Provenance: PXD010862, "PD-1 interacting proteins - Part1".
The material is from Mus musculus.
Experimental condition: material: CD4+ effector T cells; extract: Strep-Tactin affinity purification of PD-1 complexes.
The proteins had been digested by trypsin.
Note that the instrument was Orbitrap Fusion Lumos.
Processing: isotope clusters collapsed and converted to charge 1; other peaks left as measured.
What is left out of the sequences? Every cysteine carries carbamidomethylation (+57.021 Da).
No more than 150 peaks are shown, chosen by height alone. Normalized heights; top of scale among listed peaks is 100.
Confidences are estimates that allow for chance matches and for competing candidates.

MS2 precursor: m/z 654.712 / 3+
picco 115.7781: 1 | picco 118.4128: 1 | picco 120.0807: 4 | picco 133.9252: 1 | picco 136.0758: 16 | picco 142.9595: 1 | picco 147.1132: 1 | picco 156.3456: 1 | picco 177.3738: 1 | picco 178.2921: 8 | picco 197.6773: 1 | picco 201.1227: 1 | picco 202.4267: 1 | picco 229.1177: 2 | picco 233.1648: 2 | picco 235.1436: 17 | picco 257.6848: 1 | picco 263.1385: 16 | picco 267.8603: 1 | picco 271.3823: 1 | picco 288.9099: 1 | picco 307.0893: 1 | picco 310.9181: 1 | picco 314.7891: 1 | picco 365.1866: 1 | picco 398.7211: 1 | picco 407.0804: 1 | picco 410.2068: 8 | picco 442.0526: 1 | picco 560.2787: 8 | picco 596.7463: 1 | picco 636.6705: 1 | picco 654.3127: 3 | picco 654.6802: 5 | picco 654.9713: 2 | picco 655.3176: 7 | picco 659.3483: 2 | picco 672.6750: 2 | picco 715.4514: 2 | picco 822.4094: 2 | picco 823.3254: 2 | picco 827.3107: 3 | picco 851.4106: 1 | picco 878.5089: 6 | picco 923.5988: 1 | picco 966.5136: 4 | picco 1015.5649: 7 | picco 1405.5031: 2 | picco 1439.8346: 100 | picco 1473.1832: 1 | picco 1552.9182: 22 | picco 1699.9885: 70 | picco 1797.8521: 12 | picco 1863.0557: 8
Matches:
1. VYFLPITLHYVTQVIR, probability 90%
Chemical formula: C96H148N22O22
Monoisotopic mass: 1961.1139 Da
Matched intensity: 75%
Bonds covered: 7 of 15
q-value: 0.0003
Identified fragments: y12 1439.8346, y14 1699.9885, y13 1552.9182, a2 235.1436, imm. Y 136.0758, b2 263.1385, y15 1863.0557, b3 410.2068, y8 1015.5649, y7 878.5089, imm. F 120.0807, y6 715.4514, internal VT 201.1227